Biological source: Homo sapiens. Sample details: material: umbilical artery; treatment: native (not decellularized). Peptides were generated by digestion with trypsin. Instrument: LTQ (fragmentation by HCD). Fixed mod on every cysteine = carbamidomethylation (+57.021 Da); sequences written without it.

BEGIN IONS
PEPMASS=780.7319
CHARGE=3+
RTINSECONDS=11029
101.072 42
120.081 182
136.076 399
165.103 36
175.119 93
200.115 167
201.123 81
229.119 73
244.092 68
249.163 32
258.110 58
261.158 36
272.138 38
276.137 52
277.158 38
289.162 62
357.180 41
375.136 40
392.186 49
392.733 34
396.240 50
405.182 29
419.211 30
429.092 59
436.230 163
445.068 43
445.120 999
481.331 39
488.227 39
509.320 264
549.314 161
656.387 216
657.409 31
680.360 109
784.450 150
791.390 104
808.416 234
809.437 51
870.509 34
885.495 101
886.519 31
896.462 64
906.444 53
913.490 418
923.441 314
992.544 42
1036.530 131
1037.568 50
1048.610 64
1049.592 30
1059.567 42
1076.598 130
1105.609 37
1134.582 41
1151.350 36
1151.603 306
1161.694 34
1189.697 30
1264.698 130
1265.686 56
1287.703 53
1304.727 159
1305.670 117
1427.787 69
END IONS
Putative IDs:
#1 (+43.01)-RPVLFQEYLDIDQMIFNR - 0.90
Precursor error: +0.3 ppm | Backbone bonds with an ion: 14 of 17 | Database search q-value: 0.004 | Source protein: Amine oxidase [copper-containing] 3 (AOC3, Q16853) | Location: 169-186 | Organism: Homo sapiens
What each peak is:
101.07	imm Q
120.08	imm F
136.08	imm Y
175.12	y1+
200.12	b1+
201.12	internal LD-CO
229.12	internal LD
244.09	internal DQ
249.16	internal YL-CO
258.11	internal QE
261.16	internal LF
272.14	y2-NH3+
276.14	internal FQ
277.16	internal YL
289.16	y2+
357.18	internal IDQ
375.14	internal DQM
392.73	b6++
396.24	b3+
436.23	y3+
509.32	b4+
549.31	y4+
656.39	b5+
680.36	y5+
784.45	b6+
791.39	y6-NH3+
808.42	y6+
885.50	a7+
896.46	b7-NH3+
913.49	b7+
923.44	y7+
1036.53	y8+